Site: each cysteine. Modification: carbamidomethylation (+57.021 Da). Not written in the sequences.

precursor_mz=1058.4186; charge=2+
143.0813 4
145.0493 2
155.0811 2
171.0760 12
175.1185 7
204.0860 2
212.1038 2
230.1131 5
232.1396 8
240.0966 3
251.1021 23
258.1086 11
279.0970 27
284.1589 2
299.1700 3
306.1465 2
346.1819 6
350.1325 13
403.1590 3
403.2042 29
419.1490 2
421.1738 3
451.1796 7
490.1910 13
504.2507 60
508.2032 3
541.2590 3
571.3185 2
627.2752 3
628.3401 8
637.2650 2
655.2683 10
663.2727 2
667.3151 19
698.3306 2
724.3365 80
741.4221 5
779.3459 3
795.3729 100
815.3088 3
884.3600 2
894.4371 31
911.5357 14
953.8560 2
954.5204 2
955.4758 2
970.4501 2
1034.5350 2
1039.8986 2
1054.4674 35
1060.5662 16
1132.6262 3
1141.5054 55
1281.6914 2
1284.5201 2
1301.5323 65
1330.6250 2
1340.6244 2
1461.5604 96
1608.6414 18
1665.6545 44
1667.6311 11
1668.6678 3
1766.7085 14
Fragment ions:
175.12 → y1
212.10 → internal ATG-H2O
230.11 → internal ATG
232.14 → y2
251.10 → a2
279.10 → b2
306.15 → internal TGF
346.18 → y3
350.13 → b3
403.20 → y4
451.18 → b4
490.19 → b5-H2O
504.25 → y5
508.20 → b5
627.28 → a6
637.27 → b6-H2O
655.27 → b6
667.32 → y6
724.34 → y7
795.37 → y8
815.31 → b7
894.44 → y9
1054.47 → y10
1141.51 → y11
1301.53 → y12
1461.56 → y13
1608.64 → y14
1665.65 → y15
1766.71 → y16
First choice: DYATGFCCSCVAGYTGNGR
Estimated confidence: high
Close rivals: none found
Formula: C86H126N26O31S3
Calculated monoisotopic mass: 2114.8244 Da
Share of listed intensity explained: 85%
Observed mass: 2114.823 Da
Residues the ladder does not order: D1-Y2

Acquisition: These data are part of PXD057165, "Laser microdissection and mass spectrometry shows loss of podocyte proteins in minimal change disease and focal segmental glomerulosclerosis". The biological material was derived from Homo sapiens. Recorded for this sample: material: kidney glomeruli (laser-microdissected, FFPE biopsy); clinical group: minimal change disease. For digestion, trypsin was used. Instrument used: Q Exactive.